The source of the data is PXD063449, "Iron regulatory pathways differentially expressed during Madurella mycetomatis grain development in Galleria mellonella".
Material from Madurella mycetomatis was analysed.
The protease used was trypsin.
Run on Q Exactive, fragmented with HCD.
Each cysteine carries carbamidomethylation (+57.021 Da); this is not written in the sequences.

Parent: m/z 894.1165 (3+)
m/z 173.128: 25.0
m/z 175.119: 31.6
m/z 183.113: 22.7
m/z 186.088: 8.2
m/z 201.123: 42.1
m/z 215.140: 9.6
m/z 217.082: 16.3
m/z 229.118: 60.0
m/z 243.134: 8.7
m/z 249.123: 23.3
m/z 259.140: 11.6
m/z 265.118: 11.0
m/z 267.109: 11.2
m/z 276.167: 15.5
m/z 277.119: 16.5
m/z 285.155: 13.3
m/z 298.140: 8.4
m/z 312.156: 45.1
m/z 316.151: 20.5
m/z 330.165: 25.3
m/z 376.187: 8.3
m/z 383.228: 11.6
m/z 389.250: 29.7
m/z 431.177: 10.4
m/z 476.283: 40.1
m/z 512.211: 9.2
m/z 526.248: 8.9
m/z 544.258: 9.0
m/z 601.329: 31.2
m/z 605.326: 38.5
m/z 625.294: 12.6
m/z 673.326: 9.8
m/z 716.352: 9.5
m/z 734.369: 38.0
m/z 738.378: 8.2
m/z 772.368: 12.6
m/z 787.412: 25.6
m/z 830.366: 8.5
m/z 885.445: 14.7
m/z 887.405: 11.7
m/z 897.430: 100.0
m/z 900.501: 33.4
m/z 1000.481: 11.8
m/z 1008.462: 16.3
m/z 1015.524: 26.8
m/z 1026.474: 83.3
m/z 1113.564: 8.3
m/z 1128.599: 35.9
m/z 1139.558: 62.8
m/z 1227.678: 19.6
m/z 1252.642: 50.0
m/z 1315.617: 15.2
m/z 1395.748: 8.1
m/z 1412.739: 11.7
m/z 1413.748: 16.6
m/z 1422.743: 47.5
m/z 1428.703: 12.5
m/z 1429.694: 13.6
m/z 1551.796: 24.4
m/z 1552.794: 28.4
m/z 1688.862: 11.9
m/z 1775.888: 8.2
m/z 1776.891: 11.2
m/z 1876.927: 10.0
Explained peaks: 175.119 (y1 +R); 276.167 (y2 +T); 389.250 (y3 +L); 476.283 (y4 +S); 605.326 (y5 +E); 734.369 (y6 +E); 897.430 (y7 +Y); 1026.474 (y8 +E); 1139.558 (y9 +L); 1252.642 (y10 +L); 1422.743 (y12 +GL); 1551.796 (y13 +E); 1688.862 (y14 +H); 1775.888 (y15 +S); 1876.927 (y16 +T); 229.118 (b2 +LD); 330.165 (b3 +T); 544.258 (b5 +VD); 1315.617 (b12); 1428.703 (b13 +L); 259.140 (y2-17); 716.352 (y6-18); 1008.462 (y8-18); 312.156 (b3-18); 526.248 (b5-18); 201.123 (a2); 215.140 (int(LT)); 217.082 (int(DT)); 243.134 (int(LE)); 249.123 (int(FT)); 267.109 (int(HE)); 298.140 (int(DTV-18)); 316.151 (int(DTV)); 431.177 (int(DTVD)); 1429.694 (b13 iso1); 1552.794 (y13 iso1); 1776.891 (y15 iso1)
Leading candidate: LDTVDLFTSHEGLLLEYEESLTR
Certainty: high
Close rivals: n/a
Elemental formula: C119H186N28O42
Error: -0.1 ppm
Share of listed intensity explained: 70%
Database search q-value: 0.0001
From protein: Phospho-2-dehydro-3-deoxyheptonate aldolase (MMYC01_200240, A0A175WHE6)
Location: 238-260
Likely interfering peptide: EFVGQVIDIWPDLTR/2 at m/z 894.47, with 277.119 (b2); 376.187 (b3); 601.329 (y5); 787.412 (y6); 1015.524 (y8); 1128.599 (y9); 1227.678 (y10)